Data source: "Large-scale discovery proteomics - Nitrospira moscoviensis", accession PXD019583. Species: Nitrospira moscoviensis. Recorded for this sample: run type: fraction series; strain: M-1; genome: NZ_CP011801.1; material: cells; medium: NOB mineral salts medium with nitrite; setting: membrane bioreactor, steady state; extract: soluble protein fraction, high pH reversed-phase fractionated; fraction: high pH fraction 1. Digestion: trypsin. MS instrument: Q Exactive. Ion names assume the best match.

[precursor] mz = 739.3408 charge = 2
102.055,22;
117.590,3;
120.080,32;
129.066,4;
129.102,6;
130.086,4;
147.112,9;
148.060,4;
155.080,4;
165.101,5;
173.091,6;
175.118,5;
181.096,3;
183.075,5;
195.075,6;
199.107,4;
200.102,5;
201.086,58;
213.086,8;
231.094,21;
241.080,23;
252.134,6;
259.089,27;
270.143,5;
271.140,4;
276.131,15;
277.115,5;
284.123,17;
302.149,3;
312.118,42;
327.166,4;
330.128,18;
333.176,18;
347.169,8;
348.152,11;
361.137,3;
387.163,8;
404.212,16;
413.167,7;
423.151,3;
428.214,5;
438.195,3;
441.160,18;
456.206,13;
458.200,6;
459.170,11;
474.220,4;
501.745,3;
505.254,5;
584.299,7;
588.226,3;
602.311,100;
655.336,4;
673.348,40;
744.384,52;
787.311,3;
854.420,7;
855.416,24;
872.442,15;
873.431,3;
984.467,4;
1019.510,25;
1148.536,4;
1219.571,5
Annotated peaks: a1 (102.055), imm(F) (120.080), internal AG (129.066), y1-H2O (129.102), y1-NH3 (130.086), y1 (147.112), internal TA-H2O (155.080), internal TA (173.091), internal PT-H2O (181.096), internal EA-H2O (183.075), internal PT (199.107), internal QA (200.102), internal EA (201.086), a2 (231.094), b2-H2O (241.080), internal APT-H2O (252.134), b2 (259.089), internal APT (270.143), internal QAA (271.140), internal FQ (276.131), internal EF (277.115), b3-H2O (312.118), internal PTAG (327.166), b3 (330.128), y3 (333.176), internal FQA (347.169), internal AEF (348.152), y4 (404.212), y9-NH3++ (428.214), b4-H2O (441.160), internal PTAGE (456.206), b4 (459.170), y10-NH3++ (501.745), y5 (505.254), y6-H2O (584.299), b5-H2O (588.226), y6 (602.311), y7-H2O (655.336), y7 (673.348), y8 (744.384), y9-NH3 (855.416), y9 (872.442), y10 (1019.510)
Top hit: EEAEFQAAPTAGEK
Confidence: 99%
Chemical formula: C63H96N16O25; Intensity explained: 86%; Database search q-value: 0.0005; Protein: Small ribosomal subunit protein uS2 (rpsB, A0A0K2GB56); Protein's organism: Nitrospira moscoviensis; Precursor neutral mass: 1476.667 Da